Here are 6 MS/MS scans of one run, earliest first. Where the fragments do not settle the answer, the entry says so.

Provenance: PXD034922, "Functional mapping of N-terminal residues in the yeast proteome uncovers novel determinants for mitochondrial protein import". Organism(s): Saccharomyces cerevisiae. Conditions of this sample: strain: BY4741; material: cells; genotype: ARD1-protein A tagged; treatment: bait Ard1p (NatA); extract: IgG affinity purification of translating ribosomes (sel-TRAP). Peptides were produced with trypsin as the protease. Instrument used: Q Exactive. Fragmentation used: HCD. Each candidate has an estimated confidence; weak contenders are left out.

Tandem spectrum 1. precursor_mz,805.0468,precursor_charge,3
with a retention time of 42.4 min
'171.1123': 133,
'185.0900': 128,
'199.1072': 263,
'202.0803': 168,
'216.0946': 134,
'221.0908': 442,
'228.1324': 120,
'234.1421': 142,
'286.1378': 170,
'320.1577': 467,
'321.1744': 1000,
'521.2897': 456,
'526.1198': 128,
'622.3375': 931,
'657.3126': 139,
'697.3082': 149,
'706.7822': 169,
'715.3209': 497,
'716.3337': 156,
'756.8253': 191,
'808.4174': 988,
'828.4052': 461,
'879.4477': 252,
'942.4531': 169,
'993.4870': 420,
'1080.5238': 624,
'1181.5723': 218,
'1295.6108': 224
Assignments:
m/z 234.1421: y2 +SK
m/z 321.1744: y3 +S
m/z 521.2897: y5 +TV
m/z 622.3375: y6 +T
m/z 808.4174: y7 +W
m/z 879.4477: y8 +A
m/z 993.4870: y9 +N
m/z 1080.5238: y10 +S
m/z 1181.5723: y11 +T
m/z 1295.6108: y12 +N
m/z 199.1072: b2 +TP
m/z 286.1378: b3 +S
m/z 715.3209: b8
m/z 828.4052: b9 +L
m/z 942.4531: b10 +N
m/z 697.3082: b8-18
m/z 171.1123: a2
m/z 185.0900: int(PS)
m/z 202.0803: int(NS)
m/z 216.0946: int(NT)
m/z 228.1324: int(LN)
Assignment: TPSPSSSALNSSNTSNAWTTVSSK picked at isotope +2 (35%); else TPSPSSSALN[Deamidated]SSNTSNAWTTVSSK picked at isotope +1 (30%); else TPSPSSSALNSSN[Deamidated]TSNAWTTVSSK picked at isotope +1 (20%)
The 1 Da shift has two readings: isotope or deamidation.
Protein match: SMY2 homolog 2 (SYH1, Q02875); Protein positions: 646-669

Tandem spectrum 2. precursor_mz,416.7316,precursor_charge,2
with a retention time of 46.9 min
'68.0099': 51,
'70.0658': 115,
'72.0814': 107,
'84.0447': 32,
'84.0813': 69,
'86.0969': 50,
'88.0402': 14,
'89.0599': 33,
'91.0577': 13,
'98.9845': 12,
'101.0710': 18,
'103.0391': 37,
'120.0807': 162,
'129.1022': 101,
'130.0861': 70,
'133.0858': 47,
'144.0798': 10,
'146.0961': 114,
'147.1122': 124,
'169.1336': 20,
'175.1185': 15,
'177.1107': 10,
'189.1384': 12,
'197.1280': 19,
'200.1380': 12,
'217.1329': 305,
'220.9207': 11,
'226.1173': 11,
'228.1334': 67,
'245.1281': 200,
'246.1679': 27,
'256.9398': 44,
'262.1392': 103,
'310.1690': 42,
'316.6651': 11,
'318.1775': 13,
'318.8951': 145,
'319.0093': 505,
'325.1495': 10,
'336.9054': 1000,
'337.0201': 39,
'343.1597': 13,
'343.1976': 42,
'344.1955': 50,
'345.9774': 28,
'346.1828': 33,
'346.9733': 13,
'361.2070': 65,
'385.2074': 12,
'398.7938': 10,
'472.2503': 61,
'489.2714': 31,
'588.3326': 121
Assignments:
m/z 147.1122: y1 +K
m/z 262.1392: y2 +D
m/z 361.2070: y3 +V
m/z 588.3326: y5 +VQ
m/z 245.1281: b2 +[Delta:H(2)C(2)]-FA
m/z 344.1955: b3 +V
m/z 472.2503: b4 +Q
m/z 129.1022: y1-18
m/z 130.0861: y1-17
m/z 343.1976: y3-18
m/z 146.0961: a1
m/z 217.1329: a2
m/z 343.1597: int(QVD)
m/z 72.0814: imm(V)
m/z 84.0447: imm(Q-17)
m/z 84.0813: imm(K-17)
m/z 88.0402: imm(D)
m/z 101.0710: imm(Q)
m/z 120.0807: imm(F)
Assignment: [Delta:H(2)C(2)]-FAVQVDK (85%)
Monoisotopic mass: 831.4491 Da; Precursor mass error: -0.5 ppm; Cleavages seen: 5 of 6

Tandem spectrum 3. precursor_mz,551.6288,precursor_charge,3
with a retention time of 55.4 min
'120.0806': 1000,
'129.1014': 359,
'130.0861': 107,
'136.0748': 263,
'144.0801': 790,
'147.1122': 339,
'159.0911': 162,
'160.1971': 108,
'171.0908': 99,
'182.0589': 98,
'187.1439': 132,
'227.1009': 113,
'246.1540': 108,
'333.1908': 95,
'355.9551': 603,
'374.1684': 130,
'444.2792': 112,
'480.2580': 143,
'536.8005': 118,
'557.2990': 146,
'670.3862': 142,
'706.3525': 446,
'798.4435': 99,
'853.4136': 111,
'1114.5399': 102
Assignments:
m/z 147.1122: y1 +K
m/z 333.1908: y2 +W
m/z 480.2580: y3 +F
m/z 706.3525: y5 +PE
m/z 853.4136: y6 +F
m/z 557.2990: b5
m/z 670.3862: b6 +I
m/z 798.4435: b7 +Q
m/z 129.1014: y1-18
m/z 130.0861: y1-17
m/z 227.1009: int(PE)
m/z 374.1684: int(FPE)
m/z 120.0806: imm(F)
m/z 159.0911: imm(W)
Assignment: KVQNSIQFPEFWK picked at isotope +2 (99%)
Monoisotopic mass: 1649.8566 Da; Cleavages seen: 7 of 12; Protein match: rDNA transcriptional regulator POL5 (POL5, P39985); Protein positions: 321-333

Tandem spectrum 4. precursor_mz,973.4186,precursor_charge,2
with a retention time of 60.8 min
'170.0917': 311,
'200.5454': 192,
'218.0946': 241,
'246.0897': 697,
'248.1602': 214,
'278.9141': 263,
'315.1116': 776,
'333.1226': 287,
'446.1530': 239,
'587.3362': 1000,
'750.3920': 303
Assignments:
m/z 248.1602: y2 +TK
m/z 587.3362: y5 +PEI
m/z 750.3920: y6 +Y
m/z 246.0897: b2 +NM
m/z 333.1226: b3 +S
m/z 315.1116: b3-18
m/z 446.1530: b4-18
m/z 218.0946: a2
Assignment: NMSMMEELN[Deamidated]DYPEITK (60%); else NMSMMEELNDYPEITK picked at isotope +1 (30%)
The 1 Da shift has two readings: isotope or deamidation.
Protein match: Cargo-transport protein YPP1 (YPP1, P46951); Protein positions: 79-94

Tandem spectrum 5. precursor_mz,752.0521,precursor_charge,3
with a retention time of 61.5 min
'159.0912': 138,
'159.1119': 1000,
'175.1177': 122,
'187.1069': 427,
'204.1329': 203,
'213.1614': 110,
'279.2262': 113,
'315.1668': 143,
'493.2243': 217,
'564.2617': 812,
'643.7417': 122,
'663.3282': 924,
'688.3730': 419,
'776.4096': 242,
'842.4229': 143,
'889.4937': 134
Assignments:
m/z 204.1329: y2 +GK
m/z 493.2243: y5 +SSD
m/z 564.2617: y6 +A
m/z 663.3282: y7 +V
m/z 776.4096: y8 +L
m/z 889.4937: y9 +L
m/z 187.1069: b2 +SV
m/z 315.1668: b3 +Q
m/z 159.1119: a2
m/z 159.0912: imm(W)
Assignment: SVQWAPHEYGPLLLVASSDGK (90%)
Monoisotopic mass: 2253.1430 Da; Precursor mass error: -3.8 ppm; Cleavages seen: 8 of 20; Protein match: Protein transport protein SEC13 (SEC13, Q04491); Protein positions: 104-124

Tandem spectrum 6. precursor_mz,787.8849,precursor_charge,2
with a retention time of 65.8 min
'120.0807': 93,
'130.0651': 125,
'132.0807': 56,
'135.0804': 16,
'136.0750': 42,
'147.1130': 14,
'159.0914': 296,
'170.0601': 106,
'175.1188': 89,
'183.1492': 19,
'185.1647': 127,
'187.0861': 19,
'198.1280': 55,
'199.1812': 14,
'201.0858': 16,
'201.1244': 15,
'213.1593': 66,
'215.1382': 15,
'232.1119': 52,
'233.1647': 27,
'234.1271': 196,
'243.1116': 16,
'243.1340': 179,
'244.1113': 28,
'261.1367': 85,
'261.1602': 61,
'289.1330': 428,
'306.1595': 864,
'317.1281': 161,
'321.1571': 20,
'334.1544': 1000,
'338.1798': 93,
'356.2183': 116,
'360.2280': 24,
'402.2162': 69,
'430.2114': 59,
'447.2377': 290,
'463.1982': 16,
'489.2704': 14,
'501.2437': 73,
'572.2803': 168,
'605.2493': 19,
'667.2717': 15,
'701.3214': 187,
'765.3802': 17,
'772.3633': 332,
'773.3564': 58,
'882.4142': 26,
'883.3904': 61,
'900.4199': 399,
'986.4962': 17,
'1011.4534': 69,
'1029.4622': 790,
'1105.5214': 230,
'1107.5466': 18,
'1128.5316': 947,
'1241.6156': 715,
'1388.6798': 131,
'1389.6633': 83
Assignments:
m/z 175.1188: y1 +R
m/z 338.1798: y2 +Y
m/z 501.2437: y3 +Y
m/z 572.2803: y4 +A
m/z 701.3214: y5 +E
m/z 772.3633: y6 +A
m/z 900.4199: y7 +Q
m/z 1029.4622: y8 +E
m/z 1128.5316: y9 +V
m/z 1241.6156: y10 +I
m/z 1388.6798: y11 +F
m/z 334.1544: b2 +WF
m/z 447.2377: b3 +I
m/z 321.1571: y2-17
m/z 882.4142: y7-18
m/z 883.3904: y7-17
m/z 1011.4534: y8-18
m/z 306.1595: a2
m/z 185.1647: int(IV-28)
m/z 201.0858: int(AE)
m/z 213.1593: int(IV)
m/z 233.1647: int(FI-28)
m/z 261.1602: int(FI)
m/z 360.2280: int(FIV)
m/z 489.2704: int(FIVE)
m/z 120.0807: imm(F)
m/z 136.0750: imm(Y)
m/z 159.0914: imm(W)
Assignment: WFIVEQAEAYYR (99%)
Monoisotopic mass: 1573.7565 Da; Precursor mass error: -0.8 ppm; Cleavages seen: 11 of 11; Protein match: N-terminal acetyltransferase A complex subunit NAT1 (NAT1, P12945); Protein positions: 498-509